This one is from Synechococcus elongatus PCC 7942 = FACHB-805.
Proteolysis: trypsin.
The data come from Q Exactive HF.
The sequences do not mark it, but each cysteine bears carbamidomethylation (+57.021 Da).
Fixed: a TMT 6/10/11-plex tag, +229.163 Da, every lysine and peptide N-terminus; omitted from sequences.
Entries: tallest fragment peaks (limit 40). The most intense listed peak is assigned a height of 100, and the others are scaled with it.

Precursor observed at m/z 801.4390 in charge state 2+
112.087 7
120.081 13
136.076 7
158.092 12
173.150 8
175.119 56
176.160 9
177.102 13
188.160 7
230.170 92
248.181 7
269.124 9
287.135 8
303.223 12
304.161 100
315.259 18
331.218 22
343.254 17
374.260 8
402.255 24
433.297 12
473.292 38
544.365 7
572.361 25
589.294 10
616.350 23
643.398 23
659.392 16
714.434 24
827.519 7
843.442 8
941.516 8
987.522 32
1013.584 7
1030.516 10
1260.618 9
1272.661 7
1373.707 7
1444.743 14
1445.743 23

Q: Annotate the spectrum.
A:
y1 +R: 175.12
y2 +E: 304.16
y5 +LGD: 589.29
y10: 1030.52
b1 +T: 331.22
b2 +A: 402.26
b3 +A: 473.29
b4 +V: 572.36
b5 +A: 643.40
b6 +A: 714.43
b7 +L: 827.52
b9 +GE: 1013.58
y1-NH3: 158.09
y2-NH3: 287.14
a1: 303.22
a2: 374.26
a4: 544.37
R-NH3 immonium: 112.09
whole tag: 230.17

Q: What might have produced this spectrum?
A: TAAVAALGELGDER [secure, 99%]

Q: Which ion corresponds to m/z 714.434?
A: Peak at m/z 714.434, assigned b6: the first 6 residues (TAAVAA), charge 1+.

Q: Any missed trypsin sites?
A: No missed cleavages.